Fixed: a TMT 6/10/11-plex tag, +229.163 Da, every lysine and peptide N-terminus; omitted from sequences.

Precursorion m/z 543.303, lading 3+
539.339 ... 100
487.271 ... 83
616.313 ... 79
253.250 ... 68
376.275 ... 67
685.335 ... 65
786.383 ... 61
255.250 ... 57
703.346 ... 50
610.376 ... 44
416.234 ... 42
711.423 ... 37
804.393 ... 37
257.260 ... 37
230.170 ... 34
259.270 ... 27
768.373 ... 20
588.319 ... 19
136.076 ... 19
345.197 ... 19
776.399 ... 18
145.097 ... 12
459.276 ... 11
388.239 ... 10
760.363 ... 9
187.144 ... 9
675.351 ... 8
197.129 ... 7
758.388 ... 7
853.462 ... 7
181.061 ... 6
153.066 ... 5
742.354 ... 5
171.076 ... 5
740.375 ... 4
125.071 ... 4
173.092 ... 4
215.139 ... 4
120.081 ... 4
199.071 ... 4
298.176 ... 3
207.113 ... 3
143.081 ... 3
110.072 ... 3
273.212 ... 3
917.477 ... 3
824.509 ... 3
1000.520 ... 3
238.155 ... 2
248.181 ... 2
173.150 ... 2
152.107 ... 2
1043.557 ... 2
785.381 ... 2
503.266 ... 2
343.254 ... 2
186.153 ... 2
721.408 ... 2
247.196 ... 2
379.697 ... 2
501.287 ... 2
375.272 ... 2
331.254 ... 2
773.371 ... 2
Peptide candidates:
#1 DAAESTLTAYK - 99%
Explained intensity: 73%
Residues whose order the peaks leave open: none
Ion assignments: Y immonium 136.076 | int. AA 143.081 | int. TA-28 145.097 | int. TA 173.092 | int. TL-28 187.144 | int. TL-18 197.129 | int. TL 215.139 | intact tag 230.170 | b(1) 345.197 | y(1) 376.275 | a(2) 388.239 | b(2) 416.234 | a(3) 459.276 | b(3) 487.271 | y(2) 539.339 | a(4) 588.319 | y(3) 610.376 | b(4) 616.313 | a(5) 675.351 | b(5)-18 685.335 | b(5) 703.346 | y(4) 711.423 | a(6) 776.399 | b(6)-18 786.383 | b(6) 804.393 | y(5) 824.509 | b(7) 917.477 | b(8)-18 1000.520

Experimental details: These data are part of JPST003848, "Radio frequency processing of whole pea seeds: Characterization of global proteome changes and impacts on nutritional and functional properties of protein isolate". The sample originates from Lathyrus oleraceus subsp. oleraceus. Recorded for this sample: material: seed protein isolate. Peptides were generated by digestion with trypsin. Acquired on Q Exactive.